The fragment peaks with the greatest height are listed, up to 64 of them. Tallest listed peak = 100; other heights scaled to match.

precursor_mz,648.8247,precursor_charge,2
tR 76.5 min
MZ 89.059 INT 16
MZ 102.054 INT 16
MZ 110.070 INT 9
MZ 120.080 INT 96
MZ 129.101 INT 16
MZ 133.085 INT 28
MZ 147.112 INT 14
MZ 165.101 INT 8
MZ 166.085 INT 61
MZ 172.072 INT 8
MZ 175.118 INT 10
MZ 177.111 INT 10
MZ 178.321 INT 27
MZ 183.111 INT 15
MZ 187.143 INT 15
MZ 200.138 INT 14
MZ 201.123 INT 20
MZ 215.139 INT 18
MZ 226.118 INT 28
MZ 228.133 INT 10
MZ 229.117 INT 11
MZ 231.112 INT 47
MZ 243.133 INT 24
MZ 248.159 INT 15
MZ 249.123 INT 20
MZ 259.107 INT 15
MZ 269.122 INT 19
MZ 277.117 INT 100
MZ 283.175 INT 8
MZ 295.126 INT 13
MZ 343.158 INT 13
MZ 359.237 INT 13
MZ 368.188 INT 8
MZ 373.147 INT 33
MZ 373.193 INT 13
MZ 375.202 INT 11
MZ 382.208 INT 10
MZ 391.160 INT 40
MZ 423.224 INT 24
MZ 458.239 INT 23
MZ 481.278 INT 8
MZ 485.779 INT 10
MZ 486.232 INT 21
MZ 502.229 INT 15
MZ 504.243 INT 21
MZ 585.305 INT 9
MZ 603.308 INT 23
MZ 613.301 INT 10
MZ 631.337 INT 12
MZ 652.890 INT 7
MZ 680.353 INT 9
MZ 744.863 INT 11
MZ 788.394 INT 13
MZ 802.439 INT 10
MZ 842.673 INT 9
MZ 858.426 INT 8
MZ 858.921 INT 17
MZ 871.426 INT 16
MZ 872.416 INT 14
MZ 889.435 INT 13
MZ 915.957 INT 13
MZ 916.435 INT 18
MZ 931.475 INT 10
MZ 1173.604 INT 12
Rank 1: EFNIVNATIEF
Chance of being right: 0.99
Mass error: -3.8 ppm
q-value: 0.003
Measured neutral mass: 1295.635 Da
Termini: one end was not made by the enzyme
Annotation:
ion	m/z
b2	277.117
Imm-F	120.080
y1	166.085
b3	391.160
b3-H2O	373.147
int(IE)	243.133
b5	603.308
b4-H2O	486.232
b4	504.243
a2	249.123
int(TI)	215.139
a1	102.054
b8-H2O	871.426
int(TI-CO)	187.143
b2-H2O	259.107
int(NI-CO)	200.138
b8-NH3	872.416
b8	889.435
b7	788.394
y2	295.126
int(FNI)	375.202
int(NI)	228.133
b5-H2O	585.305

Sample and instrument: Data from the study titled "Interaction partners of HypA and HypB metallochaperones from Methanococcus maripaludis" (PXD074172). The sample was taken from Methanococcus maripaludis. The sample: material: Strep-Tactin affinity-purified protein complexes. Protease used: trypsin. The peptides were measured on Orbitrap Fusion Lumos.